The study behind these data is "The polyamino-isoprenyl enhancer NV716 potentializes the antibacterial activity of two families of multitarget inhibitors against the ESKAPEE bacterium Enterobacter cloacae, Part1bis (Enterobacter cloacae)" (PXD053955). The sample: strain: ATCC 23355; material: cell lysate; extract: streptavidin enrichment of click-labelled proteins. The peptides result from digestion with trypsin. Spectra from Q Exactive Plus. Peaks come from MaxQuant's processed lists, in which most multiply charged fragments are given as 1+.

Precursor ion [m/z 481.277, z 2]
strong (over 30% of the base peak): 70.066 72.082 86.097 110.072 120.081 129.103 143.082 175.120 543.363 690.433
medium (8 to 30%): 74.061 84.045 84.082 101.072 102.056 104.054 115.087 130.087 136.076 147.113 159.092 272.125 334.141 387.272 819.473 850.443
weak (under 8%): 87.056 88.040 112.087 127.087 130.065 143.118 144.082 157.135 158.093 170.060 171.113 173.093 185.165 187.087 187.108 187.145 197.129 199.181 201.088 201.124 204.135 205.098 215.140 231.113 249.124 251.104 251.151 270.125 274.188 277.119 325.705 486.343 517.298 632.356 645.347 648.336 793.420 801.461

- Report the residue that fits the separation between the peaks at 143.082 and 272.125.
  Gap of 129.043 observed, consistent with residue mass 129.043 for glutamate (E).

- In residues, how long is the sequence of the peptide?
  Length: 9 residues.

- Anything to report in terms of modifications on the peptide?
  The answer is no.

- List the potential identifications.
  AAEFGVLVR 99%

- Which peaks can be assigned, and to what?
  72.082 = imm(V), 84.045 = imm(E-18), 86.097 = imm(L/I), 102.056 = imm(E), 112.087 = imm(R-17), 115.087 = a(2), 120.081 = imm(F), 143.082 = b(2), 158.093 = y(1)-17, 173.093 = int. AE-28, 175.120 = y(1), 201.088 = int. AE, 205.098 = int. FG, 249.124 = int. EF-28, 272.125 = b(3), 274.188 = y(2), 277.119 = int. EF, 334.141 = int. EFG, 387.272 = y(3), 486.343 = y(4), 543.363 = y(5), 690.433 = y(6), 801.461 = y(7)-18, 819.473 = y(7)

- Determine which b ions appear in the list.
  b2 and b3.